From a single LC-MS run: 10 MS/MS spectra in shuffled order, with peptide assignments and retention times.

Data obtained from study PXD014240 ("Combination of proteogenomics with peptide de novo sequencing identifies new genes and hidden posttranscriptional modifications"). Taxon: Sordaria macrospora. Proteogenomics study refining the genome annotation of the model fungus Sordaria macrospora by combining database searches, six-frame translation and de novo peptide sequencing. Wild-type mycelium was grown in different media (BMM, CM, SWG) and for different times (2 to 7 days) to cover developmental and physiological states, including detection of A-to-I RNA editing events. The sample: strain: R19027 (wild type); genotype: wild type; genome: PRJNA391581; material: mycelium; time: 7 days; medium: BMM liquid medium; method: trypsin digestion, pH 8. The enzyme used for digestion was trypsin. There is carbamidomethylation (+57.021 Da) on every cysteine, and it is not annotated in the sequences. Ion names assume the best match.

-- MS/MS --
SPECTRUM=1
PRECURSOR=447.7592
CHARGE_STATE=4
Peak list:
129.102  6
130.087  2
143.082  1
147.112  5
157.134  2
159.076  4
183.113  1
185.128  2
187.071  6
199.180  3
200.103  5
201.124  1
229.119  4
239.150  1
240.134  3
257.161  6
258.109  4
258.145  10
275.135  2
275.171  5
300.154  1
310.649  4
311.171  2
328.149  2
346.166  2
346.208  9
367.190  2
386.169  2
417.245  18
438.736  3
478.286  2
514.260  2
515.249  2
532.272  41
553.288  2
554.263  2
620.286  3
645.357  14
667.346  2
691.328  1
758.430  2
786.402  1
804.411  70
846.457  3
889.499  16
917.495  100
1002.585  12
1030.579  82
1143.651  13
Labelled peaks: y(1) 147.11, y(2) 275.17, y(3) 346.21, y(4) 417.25, y(5) 532.27, y(6) 645.36, b(2) 185.13, b(4) 478.29, b(7) 804.41, b(8) 917.50, b(9) 1030.58, y(1)-H2O 129.10, y(1)-NH3 130.09, y(2)-H2O 257.16, y(2)-NH3 258.15, y(5)-H2O 514.26, y(5)-NH3 515.25, b(7)-H2O 786.40, a(2) 157.13, a(8) 889.50, a(9) 1002.59, internal AA 143.08, internal DA-CO 159.08, internal DA 187.07, internal AQ 200.10, internal DL-CO 201.12, internal DL 229.12, internal DAA 258.11, internal LDA 300.15, internal DAAQ 386.17
Ranked matches:
* LAHRPNDLLLLDAAQK - secure
Elution time: 42.4 minutes

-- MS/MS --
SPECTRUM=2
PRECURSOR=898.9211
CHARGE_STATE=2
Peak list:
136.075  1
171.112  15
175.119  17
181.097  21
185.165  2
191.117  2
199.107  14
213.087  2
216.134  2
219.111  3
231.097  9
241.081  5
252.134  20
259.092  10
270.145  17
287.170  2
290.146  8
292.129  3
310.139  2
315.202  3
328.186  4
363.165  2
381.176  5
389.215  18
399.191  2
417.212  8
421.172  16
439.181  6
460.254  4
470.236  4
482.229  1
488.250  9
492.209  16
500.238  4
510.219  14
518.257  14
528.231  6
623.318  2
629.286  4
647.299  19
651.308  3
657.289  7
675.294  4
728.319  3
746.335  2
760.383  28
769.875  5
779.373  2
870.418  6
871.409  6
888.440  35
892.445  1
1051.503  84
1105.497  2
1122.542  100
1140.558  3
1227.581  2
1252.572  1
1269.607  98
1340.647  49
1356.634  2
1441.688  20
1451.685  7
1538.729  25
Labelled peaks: y(1) 175.12, y(2) 290.15, y(3) 389.22, y(4) 518.26, y(5) 647.30, y(6) 760.38, y(7) 888.44, y(8) 1051.50, y(9) 1122.54, y(10) 1269.61, y(11) 1340.65, y(12) 1441.69, y(13)^2 769.88, b(2) 259.09, b(5) 528.23, b(6) 675.29, b(7) 746.34, y(5)-H2O 629.29, y(7)-NH3 871.41, y(10)-NH3 1252.57, b(2)-H2O 241.08, b(4)-H2O 439.18, b(5)-H2O 510.22, b(6)-H2O 657.29, b(7)-H2O 728.32, a(2) 231.10, internal PT-CO 171.11, internal PT-H2O 181.10, internal AF-CO 191.12, internal PT 199.11, internal AF 219.11, internal PTA-H2O 252.13, internal PTA 270.15, internal YQ 292.13, internal AYQ 363.17, internal PTAF 417.21, internal PTAFA 488.25, internal PTAFAY 651.31, immonium Y 136.08
Ranked matches:
* EEPTAFAYQLEEVDR - secure
Elution time: 64.5 minutes

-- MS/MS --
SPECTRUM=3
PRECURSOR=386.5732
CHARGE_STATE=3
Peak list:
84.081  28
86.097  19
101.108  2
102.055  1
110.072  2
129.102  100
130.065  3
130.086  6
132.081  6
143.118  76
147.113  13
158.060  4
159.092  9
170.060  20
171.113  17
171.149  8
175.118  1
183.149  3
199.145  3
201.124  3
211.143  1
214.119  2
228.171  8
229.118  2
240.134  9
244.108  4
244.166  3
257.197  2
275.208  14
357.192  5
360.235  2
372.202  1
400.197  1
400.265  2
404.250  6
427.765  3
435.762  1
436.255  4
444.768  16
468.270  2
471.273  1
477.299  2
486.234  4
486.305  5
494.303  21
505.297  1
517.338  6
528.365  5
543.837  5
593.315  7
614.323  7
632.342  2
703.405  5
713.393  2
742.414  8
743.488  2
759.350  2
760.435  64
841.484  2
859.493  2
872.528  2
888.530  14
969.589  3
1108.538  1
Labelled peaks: y(1) 147.11, y(2) 275.21, y(3) 404.25, y(4) 517.34, y(6) 760.44, y(7) 888.53, y(7)^2 444.77, y(8)^2 494.30, y(9)^2 543.84, b(2) 171.11, y(1)-H2O 129.10, y(1)-NH3 130.09, y(2)-H2O 257.20, y(7)-H2O^2 435.76, y(7)-NH3^2 436.26, y(8)-H2O 969.59, a(2) 143.12, internal VV-CO 171.15, internal VV 199.15, internal VK 228.17, internal GW 244.11, internal GWL 357.19, internal KGW 372.20, internal VKGW 471.27, internal GWLE 486.23, immonium K-NH3 84.08, immonium L/I 86.10, immonium K 101.11, immonium E 102.06, immonium W 159.09
Ranked matches:
* AVVKGWLEKK - secure
Elution time: 12.2 minutes

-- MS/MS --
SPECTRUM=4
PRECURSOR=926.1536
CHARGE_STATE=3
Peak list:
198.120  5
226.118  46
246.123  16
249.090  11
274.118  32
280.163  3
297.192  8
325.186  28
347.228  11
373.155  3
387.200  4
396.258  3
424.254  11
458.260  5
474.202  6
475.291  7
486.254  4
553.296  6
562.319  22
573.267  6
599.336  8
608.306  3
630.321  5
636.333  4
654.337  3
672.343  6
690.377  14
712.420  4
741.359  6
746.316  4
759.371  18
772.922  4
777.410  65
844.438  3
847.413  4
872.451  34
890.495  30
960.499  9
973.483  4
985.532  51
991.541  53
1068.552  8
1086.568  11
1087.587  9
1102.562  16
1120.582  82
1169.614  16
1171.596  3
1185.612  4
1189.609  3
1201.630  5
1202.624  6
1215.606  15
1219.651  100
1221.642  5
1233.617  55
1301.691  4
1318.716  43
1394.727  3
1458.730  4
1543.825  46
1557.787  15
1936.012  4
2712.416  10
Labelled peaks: y(3) 347.23, y(4) 475.29, y(5) 562.32, y(6) 690.38, y(7) 777.41, y(8) 890.50, y(9) 991.54, y(10) 1120.58, y(11) 1219.65, y(12) 1318.72, y(14) 1543.83, b(2) 274.12, b(3) 387.20, b(5) 630.32, b(6) 759.37, b(7) 872.45, b(8) 985.53, b(10) 1233.62, b(12) 1458.73, b(13) 1557.79, b(21)^2 1215.61, y(4)-NH3 458.26, y(10)-H2O 1102.56, y(11)-H2O 1201.63, y(11)-NH3 1202.62, y(12)-NH3 1301.69, b(6)-H2O 741.36, b(10)-CH4SO 1169.61, b(10)-H2O^2 608.31, b(12)-CH4SO 1394.73, a(2) 246.12, internal PQ 226.12, internal TM(ox) 249.09, internal PQV 325.19, internal M(ox)PQ 373.16, internal PQVV 424.25, internal TM(ox)PQ 474.20, internal LDKE 486.25, internal PQVVE 553.30
Ranked matches:
* SWLDKELITM(ox)PQVVETLSQSQSIK - secure
Elution time: 77.4 minutes

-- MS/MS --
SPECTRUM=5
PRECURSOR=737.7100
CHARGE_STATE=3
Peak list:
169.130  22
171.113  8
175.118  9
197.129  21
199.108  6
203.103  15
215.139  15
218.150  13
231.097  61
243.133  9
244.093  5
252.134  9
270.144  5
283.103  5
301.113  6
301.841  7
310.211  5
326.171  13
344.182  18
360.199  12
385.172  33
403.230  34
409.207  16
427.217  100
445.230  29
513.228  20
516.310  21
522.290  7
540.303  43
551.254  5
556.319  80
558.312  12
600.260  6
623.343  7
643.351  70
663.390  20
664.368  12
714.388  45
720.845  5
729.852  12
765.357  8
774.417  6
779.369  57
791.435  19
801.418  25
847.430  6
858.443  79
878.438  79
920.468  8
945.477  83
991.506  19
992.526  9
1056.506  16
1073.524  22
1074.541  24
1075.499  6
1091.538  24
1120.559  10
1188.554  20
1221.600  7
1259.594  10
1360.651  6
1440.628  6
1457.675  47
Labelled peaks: y(1) 175.12, y(3) 360.20, y(5) 556.32, y(6) 643.35, y(7) 714.39, y(8) 801.42, y(9) 858.44, y(10) 945.48, y(11) 1073.52, y(12) 1188.55, y(13) 1259.59, y(14) 1360.65, b(2) 231.10, b(3) 344.18, b(4) 445.23, b(5) 558.31, y(11)-NH3 1056.51, y(15)-NH3^2 720.85, b(3)-H2O 326.17, b(4)-H2O 427.22, b(5)-H2O 540.30, a(2) 203.10, internal PV 197.13, internal PT 199.11, internal LT 215.14, internal EL 243.13, internal DQ 244.09, internal PTA-H2O 252.13, internal PTA 270.14, internal IPV 310.21, internal PTAD 385.17, internal PTADQ 513.23, internal PTADQS 600.26
Ranked matches:
* TELTIPVPTADQSGSASPVANR - probable
Probable second peptide in the scan: LGEHNIDVLEGNEQFINAAK (3+, m/z 737.71): b(2) 171.11, y(2) 218.15, y(4) 403.23, y(5) 516.31, b(5) 551.25, b(7) 779.37, y(7) 791.44, b(8) 878.44, y(10) 1091.54, b(10) 1120.56
Elution time: 61.7 minutes

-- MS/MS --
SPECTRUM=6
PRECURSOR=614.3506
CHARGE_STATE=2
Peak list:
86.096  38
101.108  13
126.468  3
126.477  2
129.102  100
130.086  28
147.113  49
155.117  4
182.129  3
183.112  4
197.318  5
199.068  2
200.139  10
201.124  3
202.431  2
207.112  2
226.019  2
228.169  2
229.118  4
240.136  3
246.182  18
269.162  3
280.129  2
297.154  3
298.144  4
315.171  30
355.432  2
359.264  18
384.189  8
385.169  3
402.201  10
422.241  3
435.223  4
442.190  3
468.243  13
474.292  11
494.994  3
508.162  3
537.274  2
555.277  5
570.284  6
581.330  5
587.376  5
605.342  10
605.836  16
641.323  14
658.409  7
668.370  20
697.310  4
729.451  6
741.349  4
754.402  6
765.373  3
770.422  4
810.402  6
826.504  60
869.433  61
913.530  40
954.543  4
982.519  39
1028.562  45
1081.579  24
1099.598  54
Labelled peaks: y(1) 147.11, y(2) 246.18, y(3) 359.26, y(4) 474.29, y(5) 587.38, y(6) 658.41, y(7) 729.45, y(8) 826.50, y(9) 913.53, y(10) 1028.56, y(11) 1099.60, b(2) 200.14, b(3) 315.17, b(4) 402.20, b(6) 570.28, b(7) 641.32, b(8) 754.40, b(9) 869.43, b(9)^2 435.22, b(10) 982.52, b(11) 1081.58, y(1)-H2O 129.10, y(1)-NH3 130.09, y(2)-H2O 228.17, b(2)-H2O 182.13, b(2)-NH3 183.11, b(3)-H2O 297.15, b(3)-NH3 298.14, b(4)-H2O 384.19, b(4)-NH3 385.17, a(1) 101.11, p-H2O^2 605.34, p-NH3^2 605.84, internal LD-CO 201.12, internal LD 229.12, internal PAA 240.14, internal PAALD 468.24, internal PAALDL 581.33, immonium L/I 86.10
Ranked matches:
* KADSPAALDLVK - secure
Elution time: 31.7 minutes

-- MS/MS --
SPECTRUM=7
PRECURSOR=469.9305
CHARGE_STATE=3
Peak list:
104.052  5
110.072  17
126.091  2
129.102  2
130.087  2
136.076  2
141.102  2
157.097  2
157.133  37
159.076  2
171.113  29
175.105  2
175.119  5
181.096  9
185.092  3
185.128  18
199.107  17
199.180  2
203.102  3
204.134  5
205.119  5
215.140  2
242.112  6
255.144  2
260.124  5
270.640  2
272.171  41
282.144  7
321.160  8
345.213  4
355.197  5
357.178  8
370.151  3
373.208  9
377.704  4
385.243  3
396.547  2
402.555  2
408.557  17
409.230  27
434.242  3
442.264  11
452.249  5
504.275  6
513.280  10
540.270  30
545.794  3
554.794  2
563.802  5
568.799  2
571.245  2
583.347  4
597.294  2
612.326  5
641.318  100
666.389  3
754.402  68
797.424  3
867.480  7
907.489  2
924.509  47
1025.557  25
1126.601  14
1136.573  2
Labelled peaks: y(1) 175.12, y(2) 272.17, y(3) 409.23, y(3)^2 205.12, y(4) 540.27, y(4)^2 270.64, y(5) 641.32, y(5)^2 321.16, y(6) 754.40, y(6)^2 377.70, y(7) 867.48, y(7)^2 434.24, y(8) 924.51, y(9) 1025.56, y(9)^2 513.28, y(10) 1126.60, y(10)^2 563.80, y(11)^2 612.33, y(11)^3 408.56, b(2) 185.13, y(2)-NH3 255.14, y(8)-NH3 907.49, y(9)-H2O^2 504.28, y(10)-H2O^2 554.79, a(2) 157.13, internal TG 159.08, internal GL 171.11, internal TT-CO 175.11, internal PT-H2O 181.10, internal TT-H2O 185.09, internal PT 199.11, internal TT 203.10, internal IT 215.14, internal TTG-H2O 242.11, internal TTG 260.12, internal PTTG 357.18, internal TMH 370.15, internal TTGL 373.21, internal TGLI 385.24, internal PTTGLI 583.35, immonium M 104.05, immonium H 110.07
Ranked matches:
* LAPTTGLITMHPR - secure
Elution time: 40.7 minutes

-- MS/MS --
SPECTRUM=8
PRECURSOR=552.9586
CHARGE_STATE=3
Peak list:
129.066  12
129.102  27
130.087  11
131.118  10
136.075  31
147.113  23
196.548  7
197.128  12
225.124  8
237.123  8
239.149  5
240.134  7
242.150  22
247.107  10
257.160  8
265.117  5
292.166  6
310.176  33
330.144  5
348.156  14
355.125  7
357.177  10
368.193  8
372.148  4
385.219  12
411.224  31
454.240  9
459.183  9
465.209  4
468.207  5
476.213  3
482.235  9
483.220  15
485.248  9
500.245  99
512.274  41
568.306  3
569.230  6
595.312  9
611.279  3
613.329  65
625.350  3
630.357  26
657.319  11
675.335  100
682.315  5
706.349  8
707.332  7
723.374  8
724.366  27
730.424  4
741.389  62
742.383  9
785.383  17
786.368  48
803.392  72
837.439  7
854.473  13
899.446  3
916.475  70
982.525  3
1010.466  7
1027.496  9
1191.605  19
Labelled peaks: y(1) 147.11, y(2) 310.18, y(3) 411.22, y(4) 512.27, y(5) 675.34, y(6) 803.39, y(7) 916.48, b(2) 257.16, b(3) 385.22, b(4) 500.25, b(5) 613.33, b(6) 741.39, b(7) 854.47, b(8) 982.53, y(1)-H2O 129.10, y(1)-NH3 130.09, y(2)-H2O 292.17, y(5)-H2O 657.32, y(6)-H2O 785.38, y(6)-NH3 786.37, y(7)-NH3 899.45, b(2)-H2O 239.15, b(2)-NH3 240.13, b(3)-NH3 368.19, b(4)-H2O 482.24, b(4)-NH3 483.22, b(6)-H2O 723.37, b(6)-NH3 724.37, b(7)-NH3 837.44, internal YT-CO 237.12, internal LQ 242.15, internal YT-H2O 247.11, internal YT 265.12, internal QDL 357.18, immonium Y 136.08
Ranked matches:
* KQQDLQLQYTTYK - secure
Elution time: 29.7 minutes

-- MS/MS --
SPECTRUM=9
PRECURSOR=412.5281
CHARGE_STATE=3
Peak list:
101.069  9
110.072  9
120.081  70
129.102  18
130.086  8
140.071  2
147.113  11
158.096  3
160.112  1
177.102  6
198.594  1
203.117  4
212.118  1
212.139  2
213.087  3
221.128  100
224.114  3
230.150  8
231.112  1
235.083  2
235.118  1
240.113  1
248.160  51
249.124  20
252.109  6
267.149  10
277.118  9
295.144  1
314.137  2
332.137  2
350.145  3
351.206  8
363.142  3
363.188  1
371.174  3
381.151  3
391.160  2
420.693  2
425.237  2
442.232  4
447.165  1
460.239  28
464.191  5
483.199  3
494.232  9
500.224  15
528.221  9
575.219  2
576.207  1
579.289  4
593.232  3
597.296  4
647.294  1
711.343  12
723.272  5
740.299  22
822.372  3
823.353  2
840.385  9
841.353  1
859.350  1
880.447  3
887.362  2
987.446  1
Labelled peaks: y(1) 147.11, y(2) 248.16, y(3) 363.19, y(4) 460.24, y(5) 597.30, y(6) 711.34, y(7) 840.39, y(7)^2 420.69, y(8) 987.45, y(8)^2 494.23, b(2) 249.12, y(1)-H2O 129.10, y(1)-NH3 130.09, y(2)-H2O 230.15, y(4)-H2O 442.23, y(5)-H2O 579.29, y(7)-H2O 822.37, y(7)-NH3 823.35, b(2)-H2O 231.11, a(2) 221.13, internal PD 213.09, internal NH-CO 224.11, internal HP 235.12, internal NH 252.11, internal FF-CO 267.15, internal FE 277.12, internal FF 295.14, internal PDT 314.14, internal HPD 350.15, internal ENH-H2O 363.14, internal ENH 381.15, internal FEN 391.16, internal NHPD 464.19, internal FENH 528.22, immonium H 110.07, immonium F 120.08
Ranked matches:
* TFFENHPDTK - secure
Elution time: 14.8 minutes

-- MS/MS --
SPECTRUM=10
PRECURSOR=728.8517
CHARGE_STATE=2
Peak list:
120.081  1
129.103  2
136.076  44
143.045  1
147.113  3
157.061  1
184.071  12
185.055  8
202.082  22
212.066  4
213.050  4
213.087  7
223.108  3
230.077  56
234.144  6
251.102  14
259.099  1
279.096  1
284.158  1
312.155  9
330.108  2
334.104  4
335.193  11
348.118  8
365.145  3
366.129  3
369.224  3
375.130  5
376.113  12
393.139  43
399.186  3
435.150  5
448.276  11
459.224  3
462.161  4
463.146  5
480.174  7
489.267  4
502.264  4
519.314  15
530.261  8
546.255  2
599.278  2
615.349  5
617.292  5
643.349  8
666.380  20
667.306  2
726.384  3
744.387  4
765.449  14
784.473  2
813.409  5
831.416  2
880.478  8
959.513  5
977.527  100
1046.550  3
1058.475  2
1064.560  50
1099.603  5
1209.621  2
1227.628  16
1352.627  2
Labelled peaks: y(1) 147.11, y(2) 234.14, y(3) 335.19, y(4) 448.28, y(5) 519.31, y(6) 666.38, y(7) 765.45, y(8) 880.48, y(9) 977.53, y(9)^2 489.27, y(10) 1064.56, y(11) 1227.63, b(2) 230.08, b(3) 393.14, b(4) 480.17, y(1)-H2O 129.10, y(9)-H2O 959.51, y(10)-H2O 1046.55, y(11)-H2O 1209.62, b(2)-H2O 212.07, b(2)-NH3 213.05, b(3)-H2O 375.13, b(3)-NH3 376.11, b(4)-H2O 462.16, b(4)-NH3 463.15, a(2) 202.08, a(3) 365.15, internal PD 213.09, internal YS-CO 223.11, internal YS 251.10, internal DY 279.10, internal PDV 312.16, internal DYS-H2O 348.12, internal DYS 366.13, internal SPDV 399.19, internal PDVF 459.22, internal PDVFA 530.26, internal PDVFAL 643.35, immonium F 120.08, immonium Y 136.08
Ranked matches:
* NDYSPDVFALTSK - secure
Elution time: 59.5 minutes